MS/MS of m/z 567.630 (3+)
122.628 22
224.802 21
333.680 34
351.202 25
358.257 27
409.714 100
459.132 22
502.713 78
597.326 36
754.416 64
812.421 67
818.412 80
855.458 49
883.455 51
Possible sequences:
#1 TRPIESQAPGVM(+15.99)DRK (60%)
Measured neutral mass: 1699.868 Da
Fragment assignments: b6-H2O++ (333.680), y7++ (409.714), b5+ (597.326), y7-CH4SO+ (754.416), b7+ (812.421), y7+ (818.412), a8+ (855.458), b8+ (883.455)

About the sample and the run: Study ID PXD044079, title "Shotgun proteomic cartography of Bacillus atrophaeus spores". Origin (species): Bacillus atrophaeus ATCC 9372. Sample conditions: strain: ATCC 9372; material: spores; extract: SDS-PAGE single band, trypsin digest. The protein sample was treated with trypsin for digestion. The instrument in this experiment was Q Exactive HF.